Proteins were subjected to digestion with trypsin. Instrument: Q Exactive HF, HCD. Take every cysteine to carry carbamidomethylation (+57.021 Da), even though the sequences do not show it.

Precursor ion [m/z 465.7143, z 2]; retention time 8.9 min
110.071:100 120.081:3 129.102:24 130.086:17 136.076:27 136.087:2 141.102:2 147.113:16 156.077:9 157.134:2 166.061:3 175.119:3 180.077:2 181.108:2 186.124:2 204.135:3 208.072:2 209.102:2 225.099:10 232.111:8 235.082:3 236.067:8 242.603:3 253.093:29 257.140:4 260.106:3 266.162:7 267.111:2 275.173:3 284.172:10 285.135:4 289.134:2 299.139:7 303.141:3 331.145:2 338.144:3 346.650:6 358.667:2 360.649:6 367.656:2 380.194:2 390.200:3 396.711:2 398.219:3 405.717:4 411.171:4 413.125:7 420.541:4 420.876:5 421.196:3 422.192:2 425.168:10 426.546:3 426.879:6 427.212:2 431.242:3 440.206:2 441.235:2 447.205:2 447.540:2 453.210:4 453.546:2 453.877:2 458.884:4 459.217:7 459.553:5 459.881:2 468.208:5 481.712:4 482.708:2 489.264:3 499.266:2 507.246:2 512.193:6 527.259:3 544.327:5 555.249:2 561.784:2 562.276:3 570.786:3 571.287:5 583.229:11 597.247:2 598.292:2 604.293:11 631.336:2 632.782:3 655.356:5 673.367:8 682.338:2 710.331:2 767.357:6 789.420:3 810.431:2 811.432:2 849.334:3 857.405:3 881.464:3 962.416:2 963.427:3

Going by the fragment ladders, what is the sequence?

The 2+ precursor ion, m/z 465.7143, has neutral mass 929.414 Da.

With water plus a proton (19.018) as the starting point, the y ladder from the C-terminus reads:
y1 147.113: +128.095 = K
y2 204.135: +57.022 = G
y3 275.173: +71.038 = A
y4 390.200: +115.027 = D
y5 489.264: +99.064 = V
y6 604.293: +115.029 = D
y7 767.357: +163.064 = Y
From the end of the y ladder to the whole peptide (MH+): 163.06 = Y

Assigned peptide YYDVDAGK, theoretical mass 929.413 Da.

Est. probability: 0.99
Annotated peaks:
y1-H2O: 129.102
y1-NH3: 130.086
immonium Y: 136.076
y1: 147.113
y2-H2O: 186.124
y2: 204.135
y3: 275.173
a2: 299.139
y4: 390.200
y5: 489.264
y6: 604.293
y7: 767.357
Looks chimeric with: DHCVAHELFHK [z=3] - b2 253.093, y2 284.172, b3 413.125, y3 431.242, b4 512.193, y4 544.327, b5 583.229, y5 673.367, y6 810.431, b7 849.334, y7 881.464, b8 962.416